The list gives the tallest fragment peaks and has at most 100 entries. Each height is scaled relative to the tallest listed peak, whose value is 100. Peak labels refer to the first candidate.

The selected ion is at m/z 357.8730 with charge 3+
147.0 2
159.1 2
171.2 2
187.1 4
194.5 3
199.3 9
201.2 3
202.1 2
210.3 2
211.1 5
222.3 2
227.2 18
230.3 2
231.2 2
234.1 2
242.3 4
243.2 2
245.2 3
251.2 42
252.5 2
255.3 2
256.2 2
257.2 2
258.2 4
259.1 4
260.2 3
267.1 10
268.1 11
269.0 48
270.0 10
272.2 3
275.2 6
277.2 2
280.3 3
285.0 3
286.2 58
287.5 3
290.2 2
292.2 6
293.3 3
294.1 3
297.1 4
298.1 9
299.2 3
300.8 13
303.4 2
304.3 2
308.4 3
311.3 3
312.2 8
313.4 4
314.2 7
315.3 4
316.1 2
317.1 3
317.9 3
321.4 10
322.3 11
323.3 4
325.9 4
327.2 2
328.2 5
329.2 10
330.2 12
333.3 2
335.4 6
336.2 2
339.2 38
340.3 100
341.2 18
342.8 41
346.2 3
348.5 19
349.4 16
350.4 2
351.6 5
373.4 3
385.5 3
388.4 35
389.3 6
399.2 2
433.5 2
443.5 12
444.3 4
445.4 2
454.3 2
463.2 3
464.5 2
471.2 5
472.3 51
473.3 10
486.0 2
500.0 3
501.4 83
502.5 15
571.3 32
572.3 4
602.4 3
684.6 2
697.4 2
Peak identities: 501.4 y(4)+, 286.2 b(6)++, 472.3 b(5)+, 251.2 y(4)++, 342.8 b(7)++, 388.4 y(3)+, 571.3 b(6)+, 502.5 y(4)+ iso1, 300.8 y(5)++, 443.5 y(8)++, 473.3 b(5)+ iso1, 275.2 y(2)+, 389.3 y(3)+ iso1, 572.3 b(6)+ iso1, 187.1 b(2)+
Leading candidate: DAADVVLLQK
P(correct): 0.99
Alternatives: none
PTMs: none
Elemental formula: C47H82N12O16
Theoretical neutral mass: 1070.5972 Da
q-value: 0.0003
Precursor neutral mass: 1070.597 Da

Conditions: The specimen is from Clostridioides difficile 050-P50-2011. Sample details: material: cells (cytoplasmic proteome); genotype: wild type; treatment: high iron; dose: 15 µM iron; time: exponential growth phase; medium: Clostridium difficile minimal medium (CDMM). Cleavage enzyme: trypsin. Instrument used: LTQ Orbitrap Elite. Fragmentation used: CID. Expect fragment mass errors of up to 0.5 m/z.